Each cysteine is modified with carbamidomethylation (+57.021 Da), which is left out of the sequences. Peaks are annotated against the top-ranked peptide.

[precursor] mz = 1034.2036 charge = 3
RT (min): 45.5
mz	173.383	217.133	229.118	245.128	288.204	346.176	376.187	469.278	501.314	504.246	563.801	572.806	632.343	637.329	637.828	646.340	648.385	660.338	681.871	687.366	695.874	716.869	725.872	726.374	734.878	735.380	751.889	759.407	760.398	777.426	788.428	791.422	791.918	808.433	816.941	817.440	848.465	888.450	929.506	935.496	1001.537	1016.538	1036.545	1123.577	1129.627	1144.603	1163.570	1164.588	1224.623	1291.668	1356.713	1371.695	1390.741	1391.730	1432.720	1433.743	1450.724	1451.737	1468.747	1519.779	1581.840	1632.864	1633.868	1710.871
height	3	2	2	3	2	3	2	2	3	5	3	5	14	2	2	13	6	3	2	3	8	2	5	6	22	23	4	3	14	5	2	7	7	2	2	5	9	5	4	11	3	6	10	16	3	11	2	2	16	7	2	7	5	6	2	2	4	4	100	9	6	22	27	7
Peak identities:
  288.204 y2
  501.314 y4
  648.385 y5
  777.426 y6
  848.465 y7
  935.496 y8
  1036.545 y9
  1123.577 y10
  1224.623 y11
  1371.695 y12
  1468.747 y13
  734.878 y13++
  1581.840 y14
  791.422 y14++
  1710.871 y15
  504.246 b5
  632.343 b6
  929.506 b9
  1016.538 b10
  1144.603 b11
  572.806 b11++
  1291.668 b12
  646.340 b12++
  1390.741 b13
  695.874 b13++
  1519.779 b14
  760.398 b14++
  1632.864 b15
  816.941 b15++
  1450.724 y13-H2O
  725.872 y13-H2O++
  563.801 b11-H2O++
  637.329 b12-H2O++
  637.828 b12-NH3++
  687.366 b13-NH3++
  751.889 b14-NH3++
  808.433 b15-NH3++
  217.133 PF-CO internal
  229.118 VE internal
  245.128 PF internal
  346.176 PFT internal
  376.187 FVE internal
  660.338 PSLSQF internal
  726.374 y13-H2O++ isotope
  735.380 y13++ isotope
  791.918 y14++ isotope
  1451.737 y13-H2O isotope
  1633.868 b15 isotope
Sequences that fit:
  YSGPVKPSLSQFVELPFTSTSAEFNVLR - 99%
Modifications: none | Formula: C143H218N34O43 | Monoisotopic mass: 3099.5917 Da | Error: -0.9 ppm | Backbone bonds with an ion: 19 of 27 | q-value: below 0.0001 | Protein: Periplasmic oligopeptide-binding protein (oppA, A0A0D8FXN5) | Protein's organism: Ferrimicrobium acidiphilum | Precursor neutral mass: 3099.589 Da | Order not fixed by the main ion series: Y1-V5, P7-L9, N25-V26, L27-R28

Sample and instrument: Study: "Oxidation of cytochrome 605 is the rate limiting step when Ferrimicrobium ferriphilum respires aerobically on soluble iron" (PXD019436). The sample material stems from Ferrimicrobium acidiphilum DSM 19497. Sample details: strain: DSM 19497; material: cells. Protein cleavage by trypsin. The instrument in this experiment was Orbitrap Fusion; ions were fragmented by HCD.